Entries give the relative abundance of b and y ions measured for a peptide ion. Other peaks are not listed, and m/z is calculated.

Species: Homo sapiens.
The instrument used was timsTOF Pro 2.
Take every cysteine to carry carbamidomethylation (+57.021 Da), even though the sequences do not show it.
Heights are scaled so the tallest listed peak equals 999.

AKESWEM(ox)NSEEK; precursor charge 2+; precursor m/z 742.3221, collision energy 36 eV
* 1337.531|826 (b11)
* 1284.505|173 (y10)
* 1155.462|999 (y9)
* 1068.430|619 (y8)
* 882.351|900 (y7)
* 878.371|512 (b7)
* 731.336|454 (b6)
* 606.273|553 (y5)
* 602.293|719 (b5)

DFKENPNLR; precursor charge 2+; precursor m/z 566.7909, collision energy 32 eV
* 870.479|417 (y7)
* 742.384|811 (y6)
* 613.342|182 (y5)
* 520.240|999 (b4)
* 499.299|823 (y4)
* 402.246|893 (y3)
* 391.198|635 (b3)

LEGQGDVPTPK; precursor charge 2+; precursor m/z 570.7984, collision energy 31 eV
* 1027.505|47 (y10)
* 898.463|999 (y9)
* 897.431|484 (b9)
* 841.441|180 (y8)
* 796.384|90 (b8)
* 713.383|795 (y7)
* 656.361|458 (y6)
* 541.334|414 (y5)
* 485.235|411 (b5)
* 442.266|421 (y4)
* 345.213|210 (y3)

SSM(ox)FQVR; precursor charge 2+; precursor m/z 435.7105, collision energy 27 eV
* 783.382|231 (y6)
* 696.350|565 (y5)
* 549.314|999 (y4)
* 402.246|465 (y3)
* 274.187|202 (y2)

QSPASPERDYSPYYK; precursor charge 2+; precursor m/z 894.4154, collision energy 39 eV
* 1220.558|626 (y9)
* 1091.516|721 (y8)
* 820.388|87 (y6)
* 697.315|999 (b7)
* 657.324|547 (y5)
* 570.292|880 (y4)

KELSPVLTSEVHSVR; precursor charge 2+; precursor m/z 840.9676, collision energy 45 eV
* 1223.674|253 (y11)
* 1027.553|574 (y9)
* 914.469|549 (y8)
* 868.514|500 (b8)
* 813.421|999 (y7)
* 458.261|598 (b4)

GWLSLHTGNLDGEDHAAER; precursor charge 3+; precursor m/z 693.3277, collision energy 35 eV
* 1384.609|457 (y13)
* 1283.561|330 (y12)
* 1194.590|308 (b11)
* 1079.563|234 (b10)
* 999.413|707 (y9)
* 966.479|632 (b9)
* 952.432|808 (b18(2+))
* 917.938|324 (y17(2+))
* 884.386|553 (y8)
* 861.396|516 (y16(2+))
* 817.880|399 (y15(2+))
* 816.874|579 (b15(2+))
* 761.337|632 (y14(2+))
* 698.322|510 (y6)
* 694.367|553 (b6)
* 692.808|484 (y13(2+))
* 626.309|617 (b12(2+))
* 583.295|718 (y5)
* 446.236|797 (y4)
* 442.696|999 (y8(2+))
* 244.108|701 (b2)

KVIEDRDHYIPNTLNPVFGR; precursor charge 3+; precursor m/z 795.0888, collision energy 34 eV
* 1269.659|637 (b10)
* 1128.082|491 (y19(2+))
* 1114.600|379 (y10)
* 1078.548|504 (y18(2+))
* 1017.548|495 (y9)
* 903.505|524 (y8)
* 856.452|533 (b7)
* 802.457|412 (y7)
* 791.405|524 (b13(2+))
* 764.407|479 (y13(2+))
* 695.878|999 (y12(2+))
* 689.373|416 (y6)
* 683.859|558 (b11(2+))
* 635.333|208 (b10(2+))
* 578.791|462 (b9(2+))
* 575.330|379 (y5)
* 557.804|616 (y10(2+))
* 470.297|495 (b4)

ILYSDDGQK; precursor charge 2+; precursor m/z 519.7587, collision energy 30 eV
* 925.426|466 (y8)
* 812.342|999 (y7)
* 707.325|385 (b6)
* 649.279|300 (y6)
* 562.247|285 (y5)